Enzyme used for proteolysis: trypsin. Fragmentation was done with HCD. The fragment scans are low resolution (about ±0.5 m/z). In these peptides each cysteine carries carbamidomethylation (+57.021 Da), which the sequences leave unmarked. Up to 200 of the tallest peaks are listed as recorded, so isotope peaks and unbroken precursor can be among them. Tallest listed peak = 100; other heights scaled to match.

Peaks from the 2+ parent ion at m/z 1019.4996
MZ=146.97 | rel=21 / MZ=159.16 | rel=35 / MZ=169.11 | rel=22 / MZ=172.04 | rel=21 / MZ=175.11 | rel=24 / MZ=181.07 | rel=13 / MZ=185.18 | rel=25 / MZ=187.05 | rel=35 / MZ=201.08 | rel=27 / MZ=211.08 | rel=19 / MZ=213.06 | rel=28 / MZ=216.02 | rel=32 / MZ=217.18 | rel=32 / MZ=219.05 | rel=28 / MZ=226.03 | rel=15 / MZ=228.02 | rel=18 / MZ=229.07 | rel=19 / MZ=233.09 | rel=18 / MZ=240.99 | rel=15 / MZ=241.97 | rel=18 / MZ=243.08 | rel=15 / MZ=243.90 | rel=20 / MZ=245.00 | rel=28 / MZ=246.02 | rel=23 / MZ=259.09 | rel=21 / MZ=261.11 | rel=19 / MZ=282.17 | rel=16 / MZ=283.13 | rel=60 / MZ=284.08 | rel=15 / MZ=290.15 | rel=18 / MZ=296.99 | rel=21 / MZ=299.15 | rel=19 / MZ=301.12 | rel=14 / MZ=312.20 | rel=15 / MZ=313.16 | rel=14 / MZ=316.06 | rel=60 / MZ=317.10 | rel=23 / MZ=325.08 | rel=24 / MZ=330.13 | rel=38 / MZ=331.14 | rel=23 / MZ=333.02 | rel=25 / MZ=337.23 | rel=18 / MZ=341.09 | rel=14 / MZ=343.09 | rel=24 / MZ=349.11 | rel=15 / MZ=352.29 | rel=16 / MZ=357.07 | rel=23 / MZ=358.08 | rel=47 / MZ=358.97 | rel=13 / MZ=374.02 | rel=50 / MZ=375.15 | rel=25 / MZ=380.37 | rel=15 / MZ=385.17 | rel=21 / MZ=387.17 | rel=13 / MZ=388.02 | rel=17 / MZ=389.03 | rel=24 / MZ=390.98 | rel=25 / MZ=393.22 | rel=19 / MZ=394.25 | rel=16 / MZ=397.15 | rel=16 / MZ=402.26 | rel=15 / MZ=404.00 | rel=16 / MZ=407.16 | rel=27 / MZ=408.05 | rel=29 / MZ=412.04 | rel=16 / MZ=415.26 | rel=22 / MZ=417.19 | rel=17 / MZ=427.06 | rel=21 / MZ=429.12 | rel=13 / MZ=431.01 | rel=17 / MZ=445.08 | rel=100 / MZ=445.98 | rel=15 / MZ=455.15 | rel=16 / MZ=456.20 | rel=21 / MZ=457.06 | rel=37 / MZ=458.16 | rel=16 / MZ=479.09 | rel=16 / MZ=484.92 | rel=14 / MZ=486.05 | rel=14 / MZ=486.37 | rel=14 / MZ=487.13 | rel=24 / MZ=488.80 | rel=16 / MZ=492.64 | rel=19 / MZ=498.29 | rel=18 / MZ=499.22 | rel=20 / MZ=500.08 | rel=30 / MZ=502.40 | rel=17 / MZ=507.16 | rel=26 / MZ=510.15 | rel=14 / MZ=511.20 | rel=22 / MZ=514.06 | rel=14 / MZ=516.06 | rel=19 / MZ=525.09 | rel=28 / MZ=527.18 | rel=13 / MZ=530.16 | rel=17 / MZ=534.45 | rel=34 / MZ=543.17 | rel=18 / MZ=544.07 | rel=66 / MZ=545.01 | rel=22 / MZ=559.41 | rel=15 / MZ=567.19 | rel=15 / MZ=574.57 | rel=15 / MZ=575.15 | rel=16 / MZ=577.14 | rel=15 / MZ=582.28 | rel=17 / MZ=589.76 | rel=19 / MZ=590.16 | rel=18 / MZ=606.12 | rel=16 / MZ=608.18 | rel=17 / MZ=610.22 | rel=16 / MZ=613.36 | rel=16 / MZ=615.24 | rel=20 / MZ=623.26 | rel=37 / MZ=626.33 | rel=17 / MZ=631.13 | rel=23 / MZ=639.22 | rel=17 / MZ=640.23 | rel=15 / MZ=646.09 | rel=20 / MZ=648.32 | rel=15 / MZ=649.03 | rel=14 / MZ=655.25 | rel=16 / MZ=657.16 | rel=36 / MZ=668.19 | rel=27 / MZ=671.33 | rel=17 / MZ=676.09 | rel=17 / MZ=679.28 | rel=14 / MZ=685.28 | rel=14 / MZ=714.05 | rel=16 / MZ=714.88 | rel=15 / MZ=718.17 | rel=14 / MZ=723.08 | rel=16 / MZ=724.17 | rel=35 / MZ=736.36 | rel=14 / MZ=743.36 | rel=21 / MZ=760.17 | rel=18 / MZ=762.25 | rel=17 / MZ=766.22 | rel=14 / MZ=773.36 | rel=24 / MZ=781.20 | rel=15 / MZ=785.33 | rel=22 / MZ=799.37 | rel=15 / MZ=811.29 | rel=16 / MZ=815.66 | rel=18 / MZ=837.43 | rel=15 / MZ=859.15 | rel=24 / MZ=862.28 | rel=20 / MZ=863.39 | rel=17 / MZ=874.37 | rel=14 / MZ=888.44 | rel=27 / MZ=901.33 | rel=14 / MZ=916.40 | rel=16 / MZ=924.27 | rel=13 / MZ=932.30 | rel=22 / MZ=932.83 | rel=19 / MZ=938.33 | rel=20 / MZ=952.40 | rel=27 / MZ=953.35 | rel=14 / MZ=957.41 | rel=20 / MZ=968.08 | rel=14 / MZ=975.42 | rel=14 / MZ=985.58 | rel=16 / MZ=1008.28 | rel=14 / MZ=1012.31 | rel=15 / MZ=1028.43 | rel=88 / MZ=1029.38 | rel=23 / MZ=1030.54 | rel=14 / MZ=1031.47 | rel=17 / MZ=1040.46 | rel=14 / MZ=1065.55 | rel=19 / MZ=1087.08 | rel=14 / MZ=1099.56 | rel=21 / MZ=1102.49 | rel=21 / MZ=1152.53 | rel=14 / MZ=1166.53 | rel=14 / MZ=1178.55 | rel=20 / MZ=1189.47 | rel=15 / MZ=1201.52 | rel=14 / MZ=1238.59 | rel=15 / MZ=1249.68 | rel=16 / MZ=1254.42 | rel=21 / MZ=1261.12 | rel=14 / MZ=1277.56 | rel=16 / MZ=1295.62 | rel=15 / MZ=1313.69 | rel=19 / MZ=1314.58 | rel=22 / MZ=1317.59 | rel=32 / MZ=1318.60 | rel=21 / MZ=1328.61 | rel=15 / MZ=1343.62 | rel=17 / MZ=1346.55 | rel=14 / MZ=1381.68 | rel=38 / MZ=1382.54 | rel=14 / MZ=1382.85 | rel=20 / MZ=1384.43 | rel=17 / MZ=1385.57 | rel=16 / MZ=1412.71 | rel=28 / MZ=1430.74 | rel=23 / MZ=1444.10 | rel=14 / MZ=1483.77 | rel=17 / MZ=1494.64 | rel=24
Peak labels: y1 (146.97), a2 (159.16), b2 (187.05), b3 (316.06), y3 (407.16), b4-H2O (427.06), b4 (445.08), b4 13C (445.98), b5 (544.07), b5 13C (545.01), y5 (623.26), b6-H2O (639.22), b6 (657.16), y6 (736.36), y7 (837.43), y8 (952.40), y8 13C (953.35), y9 (1065.55), y10 (1166.53), b11 (1201.52), y12 (1381.68), y12 13C (1382.54), y13 (1494.64)
Peptide: DAEEVISQTIDTITDM(+15.99)IK [secure, 99%]
Calculated monoisotopic mass: 2036.9824 Da; Precursor mass error: +1.1 ppm; Intensity explained: 16%; Bonds covered: 13 of 17; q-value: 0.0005; Measured neutral mass: 2036.985 Da; Residues the ladder does not order: D1-A2, S7-Q8, T14-D15, M16-I17